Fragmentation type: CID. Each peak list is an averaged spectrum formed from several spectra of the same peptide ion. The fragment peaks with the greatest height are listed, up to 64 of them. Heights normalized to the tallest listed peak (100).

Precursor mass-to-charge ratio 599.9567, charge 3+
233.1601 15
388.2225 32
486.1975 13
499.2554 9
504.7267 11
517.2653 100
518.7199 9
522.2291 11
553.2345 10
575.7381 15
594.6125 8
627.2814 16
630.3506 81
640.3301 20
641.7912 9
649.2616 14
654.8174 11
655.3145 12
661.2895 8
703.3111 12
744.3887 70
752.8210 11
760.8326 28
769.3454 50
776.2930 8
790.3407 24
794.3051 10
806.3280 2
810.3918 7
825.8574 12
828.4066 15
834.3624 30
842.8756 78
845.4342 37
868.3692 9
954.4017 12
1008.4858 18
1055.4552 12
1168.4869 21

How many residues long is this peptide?
14 residues long.

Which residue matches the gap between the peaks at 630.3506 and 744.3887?
A residue mass of 114.0429, that of asparagine (N), matches the observed gap of 114.0381.

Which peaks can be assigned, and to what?
388.2225	y3+
517.2653	y4+
630.3506	y5+
744.3887	y6+
845.4342	y7+
1008.4858	y8+
654.8174	y10++
769.3454	y12++
842.8756	y13++
627.2814	b5+
790.3407	b6+
1168.4869	b9+
499.2554	y4-H2O+
828.4066	y7-NH3+
703.3111	y11-NH3++
760.8326	y12-NH3++
834.3624	y13-NH3++
518.7199	b8-H2O++
575.7381	b9-H2O++
233.1601	a2+
655.3145	y10++ isotope

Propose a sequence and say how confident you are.
1) LFDNHYYTNLEVNR: 0.99

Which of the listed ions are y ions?
y3, y4, y5, y6, y7, y8, y10, y12 and y13.

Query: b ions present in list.
b5, b6 and b9.